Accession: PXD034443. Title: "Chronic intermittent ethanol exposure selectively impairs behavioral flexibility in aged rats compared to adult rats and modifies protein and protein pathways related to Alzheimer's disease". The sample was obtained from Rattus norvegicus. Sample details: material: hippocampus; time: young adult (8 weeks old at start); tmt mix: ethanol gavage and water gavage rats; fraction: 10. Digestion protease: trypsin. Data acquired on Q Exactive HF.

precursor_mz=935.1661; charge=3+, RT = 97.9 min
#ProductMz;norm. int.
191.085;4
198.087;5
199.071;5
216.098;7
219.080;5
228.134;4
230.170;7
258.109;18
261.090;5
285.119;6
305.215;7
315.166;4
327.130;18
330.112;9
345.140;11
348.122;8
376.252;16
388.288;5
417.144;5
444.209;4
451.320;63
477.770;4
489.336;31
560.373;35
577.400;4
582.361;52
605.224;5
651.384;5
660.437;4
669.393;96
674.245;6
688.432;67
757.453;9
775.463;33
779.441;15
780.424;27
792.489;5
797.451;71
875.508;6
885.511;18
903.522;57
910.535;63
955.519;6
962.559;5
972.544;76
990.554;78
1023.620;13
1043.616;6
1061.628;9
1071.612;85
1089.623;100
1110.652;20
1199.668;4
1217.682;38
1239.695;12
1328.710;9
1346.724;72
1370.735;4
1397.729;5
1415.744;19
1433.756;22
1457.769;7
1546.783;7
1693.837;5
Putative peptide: [TMTpro]-AIAQSQSVQESMESLLQSMK[TMTpro] (0.99)
Modifications: a TMTpro tag on the N-terminus and a TMTpro tag on K20
Calculated monoisotopic mass: 2802.4753 Da
Bonds covered: 19 of 19
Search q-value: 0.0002
Observed mass: 2802.476 Da
Labelled peaks: 191.085 [internal SM-CO]; 198.087 [internal QS-H2O]; 216.098 [internal QS]; 219.080 [internal SM]; 228.134 [internal VQ]; 258.109 [internal QE]; 261.090 [internal ME]; 305.215 [tag ion]; 315.166 [internal QSV]; 327.130 [internal QES-H2O]; 330.112 [internal ESM-H2O]; 345.140 [internal QES]; 348.122 [internal ESM]; 376.252 [b(1)]; 444.209 [internal SVQE]; 451.320 [y(1)]; 489.336 [b(2)]; 560.373 [b(3)]; 582.361 [y(2)]; 651.384 [y(3)-H2O]; 660.437 [a(4)]; 669.393 [y(3)]; 688.432 [b(4)]; 757.453 [b(5)-H2O]; 775.463 [b(5)]; 779.441 [y(4)-H2O]; 780.424 [y(4)-NH3]; 797.451 [y(4)]; 885.511 [b(6)-H2O]; 903.522 [b(6)]; 910.535 [y(5)]; 962.559 [a(7)]; 972.544 [b(7)-H2O]; 990.554 [b(7)]; 1023.620 [y(6)]; 1061.628 [a(8)]; 1071.612 [b(8)-H2O]; 1089.623 [b(8)]; 1110.652 [y(7)]; 1199.668 [b(9)-H2O]; 1217.682 [b(9)]; 1239.695 [y(8)]; 1328.710 [b(10)-H2O]; 1346.724 [b(10)]; 1370.735 [y(9)]; 1415.744 [b(11)-H2O]; 1433.756 [b(11)]; 1457.769 [y(10)]; 1546.783 [b(12)-H2O]; 1693.837 [b(13)]